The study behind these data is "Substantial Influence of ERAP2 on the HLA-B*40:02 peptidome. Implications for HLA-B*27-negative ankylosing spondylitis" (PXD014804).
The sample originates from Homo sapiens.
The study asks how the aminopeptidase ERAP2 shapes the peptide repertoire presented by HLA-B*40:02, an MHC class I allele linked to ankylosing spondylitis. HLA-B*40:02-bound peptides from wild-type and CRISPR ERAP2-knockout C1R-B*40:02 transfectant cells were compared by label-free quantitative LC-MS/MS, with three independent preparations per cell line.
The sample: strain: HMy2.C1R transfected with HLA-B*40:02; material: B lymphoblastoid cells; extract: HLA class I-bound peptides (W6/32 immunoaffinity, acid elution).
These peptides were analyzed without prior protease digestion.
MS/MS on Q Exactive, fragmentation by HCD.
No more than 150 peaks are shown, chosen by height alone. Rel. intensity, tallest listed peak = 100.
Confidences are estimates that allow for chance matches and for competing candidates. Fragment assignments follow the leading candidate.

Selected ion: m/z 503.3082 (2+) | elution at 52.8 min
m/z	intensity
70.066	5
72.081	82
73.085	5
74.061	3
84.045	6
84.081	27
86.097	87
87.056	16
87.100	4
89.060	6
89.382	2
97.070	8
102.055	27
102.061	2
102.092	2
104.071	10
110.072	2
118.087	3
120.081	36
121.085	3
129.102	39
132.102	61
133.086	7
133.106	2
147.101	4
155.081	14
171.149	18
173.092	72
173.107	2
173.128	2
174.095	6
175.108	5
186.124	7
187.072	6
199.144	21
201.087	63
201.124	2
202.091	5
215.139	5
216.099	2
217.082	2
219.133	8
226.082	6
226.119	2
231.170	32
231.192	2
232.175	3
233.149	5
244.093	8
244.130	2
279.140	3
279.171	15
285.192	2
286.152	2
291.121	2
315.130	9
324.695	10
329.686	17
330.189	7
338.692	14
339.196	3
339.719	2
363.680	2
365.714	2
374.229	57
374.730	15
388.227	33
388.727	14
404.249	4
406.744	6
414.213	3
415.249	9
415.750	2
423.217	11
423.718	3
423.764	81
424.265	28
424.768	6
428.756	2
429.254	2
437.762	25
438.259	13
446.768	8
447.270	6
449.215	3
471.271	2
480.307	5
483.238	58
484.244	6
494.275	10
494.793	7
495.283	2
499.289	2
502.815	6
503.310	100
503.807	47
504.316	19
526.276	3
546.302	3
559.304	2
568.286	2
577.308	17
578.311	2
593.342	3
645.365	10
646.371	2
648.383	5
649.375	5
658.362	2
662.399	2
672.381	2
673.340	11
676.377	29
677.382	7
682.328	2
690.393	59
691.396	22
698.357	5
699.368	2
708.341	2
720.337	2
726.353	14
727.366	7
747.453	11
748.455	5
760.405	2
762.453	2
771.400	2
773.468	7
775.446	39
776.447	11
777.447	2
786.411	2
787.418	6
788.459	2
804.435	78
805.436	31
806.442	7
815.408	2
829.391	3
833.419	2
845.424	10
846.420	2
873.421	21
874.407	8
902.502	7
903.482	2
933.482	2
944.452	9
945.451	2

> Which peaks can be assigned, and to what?
* 132.102 = y1
* 231.170 = y2
* 286.152 = b2
* 449.215 = b3
* 577.308 = b4
* 676.377 = b5
* 338.692 = b5++
* 775.446 = b6
* 388.227 = b6++
* 437.762 = b7++
* 559.304 = b4-H2O
* 658.362 = b5-H2O
* 329.686 = b5-H2O++
* 428.756 = b7-H2O++
* 648.383 = a5
* 747.453 = a6
* 494.793 = precursor-NH3++
* 503.310 = precursor++
* 72.081 = Imm-V
* 84.045 = Imm-E-H2O
* 84.081 = Imm-K-NH3
* 86.097 = Imm-L/I
* 102.055 = Imm-E
* 73.085 = Imm-V 13C
* 87.100 = Imm-L/I 13C
* 133.106 = y1 13C
* 232.175 = y2 13C
* 330.189 = b5-H2O++ 13C
* 339.196 = b5++ 13C
* 388.727 = b6++ 13C
* 438.259 = b7++ 13C
* 503.807 = precursor++ 13C
* 578.311 = b4 13C
* 677.382 = b5 13C
* 748.455 = a6 13C
* 776.447 = b6 13C
* 777.447 = b6 13C2

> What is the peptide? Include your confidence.
REYKVVVL (confident)

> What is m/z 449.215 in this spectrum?
The peak at m/z 449.215 is b3: the first 3 residues (REY), charge 1+.

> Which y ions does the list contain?
y1 and y2.

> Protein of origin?
Ras-related protein Rap-2a (RAP2A, P10114), residues 2 to 9; number of other genes with the same peptide: 2.

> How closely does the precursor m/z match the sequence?
Theoretical m/z = 503.3082, thus error = 0.0 ppm.